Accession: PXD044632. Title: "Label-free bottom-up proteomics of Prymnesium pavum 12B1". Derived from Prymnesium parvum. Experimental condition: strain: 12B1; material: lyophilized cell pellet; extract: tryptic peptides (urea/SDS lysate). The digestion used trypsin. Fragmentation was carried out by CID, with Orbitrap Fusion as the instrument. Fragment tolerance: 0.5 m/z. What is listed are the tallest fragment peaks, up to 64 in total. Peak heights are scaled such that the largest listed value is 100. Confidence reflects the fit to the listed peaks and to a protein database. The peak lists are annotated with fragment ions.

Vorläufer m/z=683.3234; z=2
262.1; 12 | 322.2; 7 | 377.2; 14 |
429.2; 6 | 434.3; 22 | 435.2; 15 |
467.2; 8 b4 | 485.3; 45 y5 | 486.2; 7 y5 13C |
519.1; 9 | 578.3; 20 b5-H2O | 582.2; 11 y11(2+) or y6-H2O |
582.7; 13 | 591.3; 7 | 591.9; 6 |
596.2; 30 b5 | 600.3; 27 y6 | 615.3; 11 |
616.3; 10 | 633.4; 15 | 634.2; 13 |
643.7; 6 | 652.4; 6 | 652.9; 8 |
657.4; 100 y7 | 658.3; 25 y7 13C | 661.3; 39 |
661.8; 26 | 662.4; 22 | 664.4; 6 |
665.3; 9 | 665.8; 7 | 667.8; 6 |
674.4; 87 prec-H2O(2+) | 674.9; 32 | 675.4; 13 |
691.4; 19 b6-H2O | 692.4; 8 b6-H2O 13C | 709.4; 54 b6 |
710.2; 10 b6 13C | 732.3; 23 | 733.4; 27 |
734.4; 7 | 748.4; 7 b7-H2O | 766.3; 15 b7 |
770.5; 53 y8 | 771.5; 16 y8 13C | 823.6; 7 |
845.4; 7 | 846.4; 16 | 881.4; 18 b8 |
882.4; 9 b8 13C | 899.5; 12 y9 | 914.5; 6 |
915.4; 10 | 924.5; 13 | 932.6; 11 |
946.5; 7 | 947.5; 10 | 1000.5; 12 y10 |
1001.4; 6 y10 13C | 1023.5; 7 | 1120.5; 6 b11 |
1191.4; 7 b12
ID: AMYTELGDPAAAR, near certain, 99%
Elemental formula: C58H92N16O20S
Precursor mass error: -5.3 ppm
Explained intensity: 56%
Cleavages seen: 8 of 12
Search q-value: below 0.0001
Observed mass: 1364.632 Da
Order not fixed by the main ion series: A1-Y3, P9-A11